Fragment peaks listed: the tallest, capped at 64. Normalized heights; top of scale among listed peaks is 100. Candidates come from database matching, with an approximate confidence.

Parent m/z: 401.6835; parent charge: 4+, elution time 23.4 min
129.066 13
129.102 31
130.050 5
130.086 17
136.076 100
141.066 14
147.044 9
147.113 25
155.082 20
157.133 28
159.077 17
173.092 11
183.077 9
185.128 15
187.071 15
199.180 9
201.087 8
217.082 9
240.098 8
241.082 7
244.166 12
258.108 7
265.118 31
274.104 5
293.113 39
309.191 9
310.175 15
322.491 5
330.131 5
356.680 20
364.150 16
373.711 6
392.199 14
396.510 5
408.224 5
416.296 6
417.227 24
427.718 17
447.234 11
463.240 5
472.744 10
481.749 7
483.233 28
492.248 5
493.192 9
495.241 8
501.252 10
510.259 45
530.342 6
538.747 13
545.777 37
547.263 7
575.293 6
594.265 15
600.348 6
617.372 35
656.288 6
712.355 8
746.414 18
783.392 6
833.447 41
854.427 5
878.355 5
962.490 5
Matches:
1) YEAEEQAAHQHYK, 99%
Modifications: none; Mass error: -0.9 ppm; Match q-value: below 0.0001; From protein: Breast cancer metastasis-suppressor 1-like protein (LOC113503653, A0A7E5WMY6); Taxon: Trichoplusia ni; Observed mass: 1602.705 Da; Order taken from the database: Y1-E2, E5-Q6
Fragment ions: y1-H2O+ = 129.10, y1-NH3+ = 130.09, immonium Y = 136.08, y1+ = 147.11, a2+ = 265.12, b2+ = 293.11, y2+ = 310.18, internal EAE = 330.13, y5++ = 356.68, b3+ = 364.15, y6++ = 392.20, y7++ = 427.72, y3+ = 447.23, y8-NH3++ = 483.23, b4+ = 493.19, y9-H2O++ = 547.26, y4+ = 575.29, y5+ = 712.36, y6+ = 783.39, y7+ = 854.43

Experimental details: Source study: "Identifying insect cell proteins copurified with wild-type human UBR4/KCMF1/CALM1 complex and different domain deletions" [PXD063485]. Sample from Trichoplusia ni. Conditions of this sample: strain: High Five cells; material: purified recombinant human UBR4/KCMF1/CALM1 complex with copurified insect proteins; extract: HisTrap affinity and size-exclusion purification. The protease here was trypsin. Acquisition: HCD on Orbitrap Exploris 480.